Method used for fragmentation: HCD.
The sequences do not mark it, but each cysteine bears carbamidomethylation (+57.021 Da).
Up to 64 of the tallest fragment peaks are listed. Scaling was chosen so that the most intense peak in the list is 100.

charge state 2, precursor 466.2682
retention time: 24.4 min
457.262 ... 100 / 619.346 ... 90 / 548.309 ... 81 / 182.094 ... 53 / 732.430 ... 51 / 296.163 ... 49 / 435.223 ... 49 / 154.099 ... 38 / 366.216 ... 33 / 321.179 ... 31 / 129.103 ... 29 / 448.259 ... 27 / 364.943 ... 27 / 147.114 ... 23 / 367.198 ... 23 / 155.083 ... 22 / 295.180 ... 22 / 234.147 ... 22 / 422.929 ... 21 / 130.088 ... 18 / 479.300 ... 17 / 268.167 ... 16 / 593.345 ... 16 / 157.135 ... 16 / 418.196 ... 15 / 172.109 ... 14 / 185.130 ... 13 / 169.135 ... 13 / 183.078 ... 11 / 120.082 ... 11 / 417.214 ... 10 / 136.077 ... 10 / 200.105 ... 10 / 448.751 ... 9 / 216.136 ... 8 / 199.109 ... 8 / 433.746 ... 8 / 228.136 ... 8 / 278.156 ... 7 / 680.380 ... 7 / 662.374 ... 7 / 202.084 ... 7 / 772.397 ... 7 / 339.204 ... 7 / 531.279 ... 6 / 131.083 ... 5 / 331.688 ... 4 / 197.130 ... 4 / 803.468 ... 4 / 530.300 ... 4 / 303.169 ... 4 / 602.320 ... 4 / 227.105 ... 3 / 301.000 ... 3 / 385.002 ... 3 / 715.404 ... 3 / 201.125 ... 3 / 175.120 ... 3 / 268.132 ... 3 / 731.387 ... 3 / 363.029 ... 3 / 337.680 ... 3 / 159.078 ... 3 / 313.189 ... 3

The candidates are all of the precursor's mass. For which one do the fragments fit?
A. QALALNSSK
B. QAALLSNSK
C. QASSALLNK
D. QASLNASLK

Option A: QALALNSSK. Looking at matched b and y ions, we get 10 for A, 7 for B, 4 for C and 4 for D.

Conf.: 99%
Interpreted peaks:
mz,ion
147.114,y1
234.147,y2
321.179,y3
435.223,y4
548.309,y5
619.346,y6
732.430,y7
803.468,y8
200.105,b2
313.189,b3
129.103,y1-H2O
130.088,y1-NH3
216.136,y2-H2O
303.169,y3-H2O
417.214,y4-H2O
418.196,y4-NH3
530.300,y5-H2O
531.279,y5-NH3
602.320,y6-NH3
715.404,y7-NH3
182.094,b2-H2O
183.078,b2-NH3
295.180,b3-H2O
296.163,b3-NH3
366.216,b4-H2O
367.198,b4-NH3
479.300,b5-H2O
593.345,b6-H2O
680.380,b7-H2O
172.109,a2
457.262,precursor-H2O²⁺
157.135,int. AL-CO
185.130,int. AL
202.084,int. NS
228.136,int. LN